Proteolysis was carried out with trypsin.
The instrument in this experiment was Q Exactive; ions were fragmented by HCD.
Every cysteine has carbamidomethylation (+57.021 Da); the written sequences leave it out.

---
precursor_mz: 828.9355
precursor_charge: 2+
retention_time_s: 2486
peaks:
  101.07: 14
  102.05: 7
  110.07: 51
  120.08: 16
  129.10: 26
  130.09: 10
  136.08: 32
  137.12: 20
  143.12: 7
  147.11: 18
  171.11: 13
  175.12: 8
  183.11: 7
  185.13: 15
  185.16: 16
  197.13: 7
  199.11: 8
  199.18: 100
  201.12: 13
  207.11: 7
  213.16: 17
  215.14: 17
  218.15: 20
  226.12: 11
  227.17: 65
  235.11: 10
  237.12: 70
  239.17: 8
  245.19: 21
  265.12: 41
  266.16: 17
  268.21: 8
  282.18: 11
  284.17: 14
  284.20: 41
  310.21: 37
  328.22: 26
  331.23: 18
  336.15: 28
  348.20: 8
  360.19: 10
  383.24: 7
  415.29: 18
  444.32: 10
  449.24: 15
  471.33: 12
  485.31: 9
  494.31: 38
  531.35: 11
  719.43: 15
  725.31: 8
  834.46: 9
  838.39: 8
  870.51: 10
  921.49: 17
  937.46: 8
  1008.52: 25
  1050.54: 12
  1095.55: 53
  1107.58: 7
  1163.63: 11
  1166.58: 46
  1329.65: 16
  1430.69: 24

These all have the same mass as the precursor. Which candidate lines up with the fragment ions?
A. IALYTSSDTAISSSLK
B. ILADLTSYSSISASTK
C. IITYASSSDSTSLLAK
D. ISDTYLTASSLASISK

Option C, IITYASSSDSTSLLAK. The counts of b and y ions that match are 5 for A, 3 for B, 15 for C and 2 for D.

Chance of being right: 99%
Labelled peaks: {"y1-H2O": 129.10, "y1-NH3": 130.09, "Y immonium": 136.08, "y1": 147.11, "internal-LA": 185.13, "internal-IT-H2O": 197.13, "a2": 199.18, "y2-NH3": 201.12, "internal-YA-CO": 207.11, "internal-IT": 215.14, "y2": 218.15, "b2": 227.17, "internal-YA": 235.11, "internal-TY-CO": 237.12, "internal-TY": 265.12, "b3-H2O": 310.21, "b3": 328.22, "y3": 331.23, "internal-TYA": 336.15, "y4": 444.32, "internal-ITYA": 449.24, "y5": 531.35, "y7": 719.43, "y8": 834.46, "y9": 921.49, "y10": 1008.52, "y11": 1095.55, "y12": 1166.58, "y13": 1329.65, "y14": 1430.69}